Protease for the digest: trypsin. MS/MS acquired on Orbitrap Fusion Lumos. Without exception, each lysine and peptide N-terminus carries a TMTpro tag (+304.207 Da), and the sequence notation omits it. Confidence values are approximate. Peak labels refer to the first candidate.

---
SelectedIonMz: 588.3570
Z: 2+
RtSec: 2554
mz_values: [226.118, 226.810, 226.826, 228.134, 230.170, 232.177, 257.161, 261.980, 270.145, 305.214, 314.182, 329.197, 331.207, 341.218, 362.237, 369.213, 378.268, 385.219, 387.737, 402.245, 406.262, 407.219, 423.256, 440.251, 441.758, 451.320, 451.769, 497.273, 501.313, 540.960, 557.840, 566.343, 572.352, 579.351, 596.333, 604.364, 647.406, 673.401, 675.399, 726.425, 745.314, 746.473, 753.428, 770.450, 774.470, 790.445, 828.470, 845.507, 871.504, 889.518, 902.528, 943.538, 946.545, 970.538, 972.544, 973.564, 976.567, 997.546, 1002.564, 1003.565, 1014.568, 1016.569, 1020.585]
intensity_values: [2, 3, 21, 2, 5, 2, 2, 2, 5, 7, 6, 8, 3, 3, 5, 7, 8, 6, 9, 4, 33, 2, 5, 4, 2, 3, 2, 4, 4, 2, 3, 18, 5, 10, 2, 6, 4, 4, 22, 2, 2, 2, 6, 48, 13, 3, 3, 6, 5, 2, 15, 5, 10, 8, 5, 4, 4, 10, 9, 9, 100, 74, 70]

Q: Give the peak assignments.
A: 228.13 = internal VAG, 257.16 = y_2-NH3, 270.15 = internal PTA, 305.21 = cleaved tag, 314.18 = y_3-NH3, 331.21 = y_3, 369.21 = internal PTAV, 378.27 = a_1, 385.22 = y_4-NH3, 402.25 = y_4, 406.26 = b_1, 440.25 = internal PTAVA, 497.27 = internal PTAVAG, 501.31 = y_5, 572.35 = y_6, 579.35 = prec-H2O^2+, 604.36 = b_3, 647.41 = a_4, 673.40 = y_7, 675.40 = b_4, 746.47 = a_5, 753.43 = y_8-NH3, 770.45 = y_8, 774.47 = b_5, 845.51 = b_6, 902.53 = b_7

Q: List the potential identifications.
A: TPTAVAGVR
ID confidence: 99%

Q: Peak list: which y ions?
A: y3, y4, y5, y6, y7 and y8.

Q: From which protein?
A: FecR protein domain-containing protein (Bd2642, Q6MJX4), residues 126 to 134.

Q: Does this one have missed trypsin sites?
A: Count: 0.

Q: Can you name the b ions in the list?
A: b1, b3, b4, b5, b6 and b7.